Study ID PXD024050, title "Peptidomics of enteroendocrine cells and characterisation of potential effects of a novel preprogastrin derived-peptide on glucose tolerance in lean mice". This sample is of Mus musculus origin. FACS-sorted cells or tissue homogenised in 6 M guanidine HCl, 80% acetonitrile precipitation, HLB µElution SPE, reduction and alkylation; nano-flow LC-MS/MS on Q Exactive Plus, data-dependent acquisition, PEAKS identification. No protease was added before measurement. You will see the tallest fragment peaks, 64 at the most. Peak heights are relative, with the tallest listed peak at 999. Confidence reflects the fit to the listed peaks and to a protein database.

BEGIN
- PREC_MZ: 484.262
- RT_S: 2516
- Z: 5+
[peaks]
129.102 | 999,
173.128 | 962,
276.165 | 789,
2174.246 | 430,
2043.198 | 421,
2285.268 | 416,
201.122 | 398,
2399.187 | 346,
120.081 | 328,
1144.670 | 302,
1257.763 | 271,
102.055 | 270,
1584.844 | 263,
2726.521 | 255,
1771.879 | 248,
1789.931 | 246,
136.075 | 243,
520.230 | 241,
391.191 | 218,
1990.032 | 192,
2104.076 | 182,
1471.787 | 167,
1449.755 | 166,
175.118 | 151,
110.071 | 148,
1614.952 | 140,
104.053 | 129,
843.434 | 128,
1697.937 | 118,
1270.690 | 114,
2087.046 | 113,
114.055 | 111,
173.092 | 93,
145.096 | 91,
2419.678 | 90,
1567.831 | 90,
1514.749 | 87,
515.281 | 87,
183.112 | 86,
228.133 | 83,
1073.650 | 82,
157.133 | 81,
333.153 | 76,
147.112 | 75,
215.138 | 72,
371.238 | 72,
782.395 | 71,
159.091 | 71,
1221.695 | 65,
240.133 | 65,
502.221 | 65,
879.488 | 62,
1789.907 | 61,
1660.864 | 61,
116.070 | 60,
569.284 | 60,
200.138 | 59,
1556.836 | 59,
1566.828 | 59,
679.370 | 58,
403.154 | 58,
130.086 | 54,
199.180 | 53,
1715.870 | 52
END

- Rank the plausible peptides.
  SLLNSLEEAKKKKEDALEDTR
Conf.: 0.99
Runners-up: n/a

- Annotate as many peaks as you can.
  175.118 (y1 +R); 276.165 (y2 +T); 391.191 (y3 +D); 520.230 (y4 +E); 1660.864 (y14); 1789.931 (y15 +E); 1990.032 (y17 +SL); 2104.076 (y18 +N); 201.122 (b2 +SL); 515.281 (b5 +LNS); 502.221 (y4-H2O); 2087.046 (y18-NH3); 183.112 (b2-H2O); 173.128 (a2); 102.055 (imm. E)